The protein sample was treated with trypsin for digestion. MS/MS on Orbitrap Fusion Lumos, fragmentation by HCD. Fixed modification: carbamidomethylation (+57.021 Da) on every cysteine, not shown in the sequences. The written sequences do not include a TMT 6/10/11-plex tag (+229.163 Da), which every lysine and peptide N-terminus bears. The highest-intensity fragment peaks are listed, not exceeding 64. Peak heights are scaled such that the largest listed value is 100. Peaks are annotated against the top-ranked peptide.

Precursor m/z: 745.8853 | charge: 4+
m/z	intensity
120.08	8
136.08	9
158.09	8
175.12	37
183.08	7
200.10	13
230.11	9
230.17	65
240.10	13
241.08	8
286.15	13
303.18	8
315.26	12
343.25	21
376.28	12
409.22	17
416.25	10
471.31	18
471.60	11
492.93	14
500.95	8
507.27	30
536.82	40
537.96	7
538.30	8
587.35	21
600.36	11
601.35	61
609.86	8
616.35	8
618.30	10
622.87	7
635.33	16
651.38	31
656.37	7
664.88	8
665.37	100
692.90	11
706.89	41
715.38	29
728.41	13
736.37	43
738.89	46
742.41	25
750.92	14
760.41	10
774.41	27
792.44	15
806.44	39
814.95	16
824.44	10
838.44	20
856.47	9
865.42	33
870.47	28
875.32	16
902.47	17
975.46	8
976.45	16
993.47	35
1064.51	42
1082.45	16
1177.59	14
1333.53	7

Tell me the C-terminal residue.
R, that is, arginine.

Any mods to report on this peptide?
Yes, this peptide has oxidation on M8.

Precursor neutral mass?
2979.512 Da, which is the difference m/z − 1.00728 multiplied by 4.

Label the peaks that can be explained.
175.12 y1; 303.18 y2; 507.27 y4; 635.33 y5; 736.37 y6; 865.42 y7; 993.47 y8; 1064.51 y9; 1177.59 y10; 343.25 b1; 471.31 b2; 600.36 b3; 715.38 b4; 536.82 b5(2+); 601.35 b6(2+); 665.37 b7(2+); 738.89 b8(2+); 774.41 b9(2+); 838.44 b10(2+); 902.47 b11(2+); 158.09 y1-NH3; 286.15 y2-NH3; 618.30 y5-NH3; 975.46 y8-H2O; 976.45 y8-NH3; 656.37 b7-H2O(2+); 315.26 a1; 200.10 AQ internal; 230.11 TQ internal; 120.08 immonium F; 230.17 tag ion

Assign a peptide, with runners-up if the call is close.
* LQEDKEQM[Oxidation]AQQLAQETQGFQR: very high, 99%

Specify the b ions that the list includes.
b1, b2, b3, b4, b5, b6, b7, b8, b9, b10 and b11.

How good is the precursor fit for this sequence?
Computed m/z 745.8854, giving -0.2 ppm error.

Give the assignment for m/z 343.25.
You are looking at b1 at m/z 343.25, which corresponds to the first residue (L), charge 1+.

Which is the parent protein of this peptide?
Plectin (A0A8D0NHE9), residues 3108 to 3128 (other genes whose proteins hold it: 25).